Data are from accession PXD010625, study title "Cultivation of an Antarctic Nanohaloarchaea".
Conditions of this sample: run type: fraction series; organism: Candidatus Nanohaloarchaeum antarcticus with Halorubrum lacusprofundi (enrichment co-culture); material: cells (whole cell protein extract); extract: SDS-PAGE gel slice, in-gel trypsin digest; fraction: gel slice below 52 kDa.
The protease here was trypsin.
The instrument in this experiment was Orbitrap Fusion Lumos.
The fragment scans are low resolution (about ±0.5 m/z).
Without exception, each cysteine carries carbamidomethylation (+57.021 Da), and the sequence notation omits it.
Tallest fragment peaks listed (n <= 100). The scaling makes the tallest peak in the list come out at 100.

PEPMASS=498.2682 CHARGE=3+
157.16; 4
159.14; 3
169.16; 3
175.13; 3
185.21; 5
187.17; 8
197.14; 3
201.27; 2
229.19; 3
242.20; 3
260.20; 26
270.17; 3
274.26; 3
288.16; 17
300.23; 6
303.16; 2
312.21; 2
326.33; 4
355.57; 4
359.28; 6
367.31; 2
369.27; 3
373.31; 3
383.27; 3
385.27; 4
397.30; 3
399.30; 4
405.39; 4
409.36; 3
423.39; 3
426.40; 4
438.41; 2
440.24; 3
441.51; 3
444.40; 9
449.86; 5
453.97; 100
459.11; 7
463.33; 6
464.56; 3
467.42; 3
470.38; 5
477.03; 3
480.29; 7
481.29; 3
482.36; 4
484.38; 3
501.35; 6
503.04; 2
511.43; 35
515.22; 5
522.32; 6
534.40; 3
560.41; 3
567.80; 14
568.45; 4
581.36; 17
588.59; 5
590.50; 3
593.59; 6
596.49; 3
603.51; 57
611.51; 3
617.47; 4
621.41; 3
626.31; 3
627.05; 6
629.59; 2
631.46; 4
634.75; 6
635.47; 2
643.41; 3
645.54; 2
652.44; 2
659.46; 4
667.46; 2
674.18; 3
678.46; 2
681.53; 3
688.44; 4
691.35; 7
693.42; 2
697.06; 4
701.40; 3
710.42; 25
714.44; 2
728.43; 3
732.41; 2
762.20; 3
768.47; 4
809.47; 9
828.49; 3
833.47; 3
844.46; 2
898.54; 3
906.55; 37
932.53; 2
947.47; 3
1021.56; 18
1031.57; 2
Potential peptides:
- TWALDPVEHAVVR: very strong
Mods: none
Theoretical neutral mass: 1491.7834 Da
Cleavages seen: 11 of 12
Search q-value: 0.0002
Measured neutral mass: 1491.783 Da
Ions assigned:
* 175.13 = y1 +R
* 274.26 = y2 +V
* 373.31 = y3 +V
* 187.17 = y3²⁺
* 444.40 = y4 +A
* 581.36 = y5 +H
* 710.42 = y6 +E
* 809.47 = y7 +V
* 906.55 = y8 +P
* 453.97 = y8²⁺
* 1021.56 = y9 +D
* 511.43 = y9²⁺
* 567.80 = y10²⁺ +L
* 603.51 = y11²⁺ +A
* 288.16 = b2 +TW
* 359.28 = b3 +A
* 260.20 = a2
* 159.14 = immonium W